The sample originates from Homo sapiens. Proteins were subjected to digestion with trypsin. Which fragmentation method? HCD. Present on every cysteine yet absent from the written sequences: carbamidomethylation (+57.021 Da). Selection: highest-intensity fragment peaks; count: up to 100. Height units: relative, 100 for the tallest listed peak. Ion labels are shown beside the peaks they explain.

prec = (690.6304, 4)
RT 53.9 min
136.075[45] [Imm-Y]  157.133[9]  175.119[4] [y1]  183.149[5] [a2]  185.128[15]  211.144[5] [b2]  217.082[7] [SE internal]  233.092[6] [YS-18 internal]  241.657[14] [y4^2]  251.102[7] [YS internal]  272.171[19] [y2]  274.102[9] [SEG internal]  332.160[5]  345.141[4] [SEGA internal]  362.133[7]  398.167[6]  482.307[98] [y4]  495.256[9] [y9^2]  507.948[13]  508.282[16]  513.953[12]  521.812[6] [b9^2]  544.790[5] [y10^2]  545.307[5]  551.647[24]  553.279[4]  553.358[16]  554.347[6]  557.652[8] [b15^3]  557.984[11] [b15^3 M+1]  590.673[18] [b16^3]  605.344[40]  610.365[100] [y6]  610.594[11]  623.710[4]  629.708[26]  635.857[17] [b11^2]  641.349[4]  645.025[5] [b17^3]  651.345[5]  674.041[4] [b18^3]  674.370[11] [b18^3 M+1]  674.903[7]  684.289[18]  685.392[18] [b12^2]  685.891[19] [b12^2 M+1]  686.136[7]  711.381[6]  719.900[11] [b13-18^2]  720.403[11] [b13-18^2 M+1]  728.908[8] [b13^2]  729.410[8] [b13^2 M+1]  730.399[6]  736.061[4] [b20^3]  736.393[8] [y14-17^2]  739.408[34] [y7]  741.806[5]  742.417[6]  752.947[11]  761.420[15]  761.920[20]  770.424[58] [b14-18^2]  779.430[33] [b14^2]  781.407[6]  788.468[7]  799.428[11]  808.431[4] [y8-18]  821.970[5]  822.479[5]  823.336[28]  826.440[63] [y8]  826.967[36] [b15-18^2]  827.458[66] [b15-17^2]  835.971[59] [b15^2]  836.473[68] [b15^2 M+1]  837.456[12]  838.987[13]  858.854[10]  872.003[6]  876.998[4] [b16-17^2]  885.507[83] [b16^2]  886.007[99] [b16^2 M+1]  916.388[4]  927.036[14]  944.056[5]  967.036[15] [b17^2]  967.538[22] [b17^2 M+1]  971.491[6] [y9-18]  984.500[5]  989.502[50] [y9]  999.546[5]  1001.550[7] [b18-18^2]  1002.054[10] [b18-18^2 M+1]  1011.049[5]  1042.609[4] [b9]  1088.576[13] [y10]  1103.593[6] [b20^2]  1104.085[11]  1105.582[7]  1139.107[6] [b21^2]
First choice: LPHRPIINTPMVSTLVYSEGAPLPR as its M+1 isotope [90%]
Modifications: none
Calculated mass: 2757.5000 Da
Matched intensity: 72%
Bonds covered: 15 of 24
From protein: Cadherin EGF LAG seven-pass G-type receptor 1 (CELSR1, Q9NYQ6)
Protein's organism: Homo sapiens
Precursor neutral mass: 2758.492 Da (M+1 peak)